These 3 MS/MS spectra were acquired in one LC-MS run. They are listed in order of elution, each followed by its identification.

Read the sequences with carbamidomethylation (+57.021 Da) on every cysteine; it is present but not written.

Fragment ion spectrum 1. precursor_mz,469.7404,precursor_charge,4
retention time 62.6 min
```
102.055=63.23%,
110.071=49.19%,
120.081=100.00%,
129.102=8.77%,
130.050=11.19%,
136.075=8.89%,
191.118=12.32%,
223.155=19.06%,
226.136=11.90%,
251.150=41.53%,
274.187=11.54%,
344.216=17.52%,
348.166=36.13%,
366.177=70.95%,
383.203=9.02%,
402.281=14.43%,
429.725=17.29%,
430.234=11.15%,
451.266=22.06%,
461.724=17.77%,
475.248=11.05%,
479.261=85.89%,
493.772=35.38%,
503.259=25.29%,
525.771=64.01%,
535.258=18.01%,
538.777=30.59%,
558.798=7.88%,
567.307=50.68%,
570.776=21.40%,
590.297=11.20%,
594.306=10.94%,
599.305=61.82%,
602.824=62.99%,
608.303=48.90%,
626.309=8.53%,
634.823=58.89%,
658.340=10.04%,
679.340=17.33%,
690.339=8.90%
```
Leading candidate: HLDIEAFTM[Oxidation]DREVRK
Confidence in the match: near certain, 99%
Close rivals: none in contention
Species: Homo sapiens
Stretches of unproven order: H1-L2, M9-D10, R11-E12, V13-K15
Marked peaks:
402.281	y3
344.216	y5(2+)
475.248	y7(2+)
525.771	y8(2+)
599.305	y9(2+)
634.823	y10(2+)
251.150	b2
366.177	b3
479.261	b4
608.303	b5
679.340	b6
129.102	y1-H2O
493.772	y8-CH4SO(2+)
567.307	y9-CH4SO(2+)
602.824	y10-CH4SO(2+)
626.309	y10-NH3(2+)
690.339	y11-H2O(2+)
348.166	b3-H2O
590.297	b5-H2O
223.155	a2
451.266	a4
102.055	immonium E
110.071	immonium H
120.081	immonium F

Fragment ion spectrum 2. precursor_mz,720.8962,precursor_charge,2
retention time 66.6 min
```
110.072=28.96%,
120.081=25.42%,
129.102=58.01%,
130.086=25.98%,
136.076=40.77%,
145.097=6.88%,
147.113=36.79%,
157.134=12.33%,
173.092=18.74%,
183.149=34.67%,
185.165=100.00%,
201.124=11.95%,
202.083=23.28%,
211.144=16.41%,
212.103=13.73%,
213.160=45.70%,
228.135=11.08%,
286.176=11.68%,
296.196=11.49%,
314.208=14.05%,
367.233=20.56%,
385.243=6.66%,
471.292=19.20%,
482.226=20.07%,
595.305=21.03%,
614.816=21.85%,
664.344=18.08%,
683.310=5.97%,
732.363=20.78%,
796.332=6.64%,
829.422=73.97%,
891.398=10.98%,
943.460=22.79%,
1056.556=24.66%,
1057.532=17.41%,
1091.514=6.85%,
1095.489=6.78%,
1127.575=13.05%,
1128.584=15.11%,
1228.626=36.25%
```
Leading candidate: LVTALNPHIGYDK
Confidence in the match: near certain, 99%
Close rivals: none in contention
Species: Homo sapiens
Stretches of unproven order: G10-D12
Marked peaks:
147.113	y1
482.226	y4
595.305	y5
732.363	y6
829.422	y7
943.460	y8
1056.556	y9
1127.575	y10
1228.626	y11
614.816	y11(2+)
664.344	y12(2+)
213.160	b2
314.208	b3
385.243	b4
129.102	y1-H2O
130.086	y1-NH3
296.196	b3-H2O
367.233	b4-H2O
185.165	a2
145.097	internal-TA-CO
173.092	internal-TA
201.124	internal-VT
212.103	internal-NP
228.135	internal-LN
286.176	internal-TAL
683.310	internal-PHIGYD
110.072	immonium H
136.076	immonium Y
1128.584	y10 iso1

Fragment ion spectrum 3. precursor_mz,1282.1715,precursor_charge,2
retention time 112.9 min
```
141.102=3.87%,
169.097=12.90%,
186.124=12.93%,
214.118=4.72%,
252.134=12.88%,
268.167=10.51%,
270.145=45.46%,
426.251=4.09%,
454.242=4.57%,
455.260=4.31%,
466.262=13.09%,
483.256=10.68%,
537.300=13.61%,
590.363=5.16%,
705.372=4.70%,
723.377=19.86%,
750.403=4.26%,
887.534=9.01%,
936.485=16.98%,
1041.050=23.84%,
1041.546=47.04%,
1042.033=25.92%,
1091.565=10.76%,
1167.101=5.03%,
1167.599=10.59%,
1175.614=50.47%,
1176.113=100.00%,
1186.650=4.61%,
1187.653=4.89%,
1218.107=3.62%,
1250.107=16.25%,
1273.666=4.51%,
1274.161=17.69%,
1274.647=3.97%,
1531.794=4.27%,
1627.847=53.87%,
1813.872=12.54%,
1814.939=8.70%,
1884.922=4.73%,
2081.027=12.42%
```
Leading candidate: NVPATPVAWPSQEGQNPSLSSIRK
Confidence in the match: very likely, 90%
Close rivals: none in contention
Species: Homo sapiens
Stretches of unproven order: N1-V2, P3-A4, P6-V7, P10-E13, G14-N16, P17-L19, S20-K24
Marked peaks:
590.363	y5
887.534	y8
1186.650	y11
1627.847	y15
1884.922	y17
1041.050	y19(2+)
1091.565	y20(2+)
1175.614	y22(2+)
214.118	b2
483.256	b5
750.403	b8
936.485	b9
1167.101	y22-NH3(2+)
186.124	a2
455.260	a5
1273.666	p-NH3(2+)
252.134	internal-PAT-H2O
268.167	internal-VPA
270.145	internal-PAT
454.242	internal-PVAW
537.300	internal-PATPVA
1041.546	y19(2+) iso1
1167.599	y22-NH3(2+) iso1
1176.113	y22(2+) iso1
1187.653	y11 iso1

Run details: The biological source of the sample is Homo sapiens. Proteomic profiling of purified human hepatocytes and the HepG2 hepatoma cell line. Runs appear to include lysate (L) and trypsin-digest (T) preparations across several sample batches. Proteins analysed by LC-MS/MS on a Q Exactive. Conditions of this sample: method: Q Exactive, LC-MS/MS. Fragmented by HCD.